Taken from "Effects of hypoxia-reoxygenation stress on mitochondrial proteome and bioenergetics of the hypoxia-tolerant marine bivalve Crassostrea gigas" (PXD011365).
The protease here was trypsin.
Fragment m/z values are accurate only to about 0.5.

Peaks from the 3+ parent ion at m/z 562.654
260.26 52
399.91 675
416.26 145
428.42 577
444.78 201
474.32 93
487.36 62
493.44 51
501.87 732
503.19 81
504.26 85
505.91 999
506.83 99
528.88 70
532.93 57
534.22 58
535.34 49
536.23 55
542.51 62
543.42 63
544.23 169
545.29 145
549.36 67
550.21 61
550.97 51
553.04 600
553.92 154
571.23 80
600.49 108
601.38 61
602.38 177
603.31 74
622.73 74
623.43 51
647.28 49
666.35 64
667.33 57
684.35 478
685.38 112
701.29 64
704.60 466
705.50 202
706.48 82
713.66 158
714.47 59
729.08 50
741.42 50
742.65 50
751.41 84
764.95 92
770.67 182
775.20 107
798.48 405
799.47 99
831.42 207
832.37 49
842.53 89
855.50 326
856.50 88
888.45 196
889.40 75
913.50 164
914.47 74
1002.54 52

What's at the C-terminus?
K, that is, lysine.

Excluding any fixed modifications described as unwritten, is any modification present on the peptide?
Modifications to report: none.

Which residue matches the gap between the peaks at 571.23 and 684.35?
Difference 113.12, in line with leucine or isoleucine (L/I) (residue mass 113.08).

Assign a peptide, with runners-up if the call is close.
IAQEEIFGPVQTILK
Reliability: 99%

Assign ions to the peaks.
y(2) at 260.26, y(4) at 474.32, y(5) at 602.38, y(7) at 798.48, y(7)²⁺ at 399.91, y(8) at 855.50, y(8)²⁺ at 428.42, y(9) at 1002.54, y(9)²⁺ at 501.87, y(13)²⁺ at 751.41, b(5) at 571.23, b(6) at 684.35, b(7) at 831.42, b(7)²⁺ at 416.26, b(8) at 888.45, b(8)²⁺ at 444.78, b(14)²⁺ at 770.67, y(10)-H2O²⁺ at 549.36, b(6)-H2O at 666.35, y(5) iso1 at 603.31, b(6) iso1 at 685.38, y(7) iso1 at 799.47, b(7) iso1 at 832.37, y(8) iso1 at 856.50, b(8) iso1 at 889.40

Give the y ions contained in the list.
y2, y4, y5, y7, y8, y9 and y13.

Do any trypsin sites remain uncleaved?
None.